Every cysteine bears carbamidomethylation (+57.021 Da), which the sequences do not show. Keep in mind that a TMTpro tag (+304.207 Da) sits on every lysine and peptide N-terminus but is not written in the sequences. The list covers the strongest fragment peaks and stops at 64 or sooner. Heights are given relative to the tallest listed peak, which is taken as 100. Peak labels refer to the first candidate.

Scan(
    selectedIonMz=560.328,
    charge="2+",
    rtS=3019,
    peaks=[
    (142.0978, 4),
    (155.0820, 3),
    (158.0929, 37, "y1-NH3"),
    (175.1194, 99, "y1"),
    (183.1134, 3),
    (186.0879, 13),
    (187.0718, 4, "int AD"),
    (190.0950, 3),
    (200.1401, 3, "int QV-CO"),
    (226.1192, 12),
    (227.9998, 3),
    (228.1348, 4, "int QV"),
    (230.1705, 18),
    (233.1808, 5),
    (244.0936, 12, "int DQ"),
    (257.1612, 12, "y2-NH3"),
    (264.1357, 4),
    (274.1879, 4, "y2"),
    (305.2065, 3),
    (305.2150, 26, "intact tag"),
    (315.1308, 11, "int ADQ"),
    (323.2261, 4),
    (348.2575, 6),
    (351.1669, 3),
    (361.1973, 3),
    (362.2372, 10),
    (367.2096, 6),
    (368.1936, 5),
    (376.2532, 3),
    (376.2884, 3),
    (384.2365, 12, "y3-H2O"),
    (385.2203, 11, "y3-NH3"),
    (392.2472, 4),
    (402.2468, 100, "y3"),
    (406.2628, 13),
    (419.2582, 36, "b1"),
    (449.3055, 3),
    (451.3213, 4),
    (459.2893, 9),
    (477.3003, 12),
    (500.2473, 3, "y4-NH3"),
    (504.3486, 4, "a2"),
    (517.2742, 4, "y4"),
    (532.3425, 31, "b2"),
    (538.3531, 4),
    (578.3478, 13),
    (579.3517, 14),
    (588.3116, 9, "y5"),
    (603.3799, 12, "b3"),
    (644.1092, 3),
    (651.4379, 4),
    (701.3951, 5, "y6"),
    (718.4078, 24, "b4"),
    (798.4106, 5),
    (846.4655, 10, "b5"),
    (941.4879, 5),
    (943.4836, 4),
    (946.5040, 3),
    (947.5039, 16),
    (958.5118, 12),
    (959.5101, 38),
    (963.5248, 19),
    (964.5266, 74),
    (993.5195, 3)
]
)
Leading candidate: NIADQVR
Confidence: 0.99
Modifications: only the fixed ones | Formula: C41[13C]7H83N13[15N]2O15 | Matched intensity: 56% | Cleavages seen: 6 of 6 | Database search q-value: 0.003 | Source protein: PNMA family member 2 (Pnma2, D4A068) | Location: 288-294 | Protein's organism: Rattus norvegicus

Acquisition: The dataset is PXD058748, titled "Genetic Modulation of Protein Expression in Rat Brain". The sample is from Rattus norvegicus. The peptides come from proteins digested with trypsin. Recorded with HCD fragmentation (instrument: Orbitrap Fusion).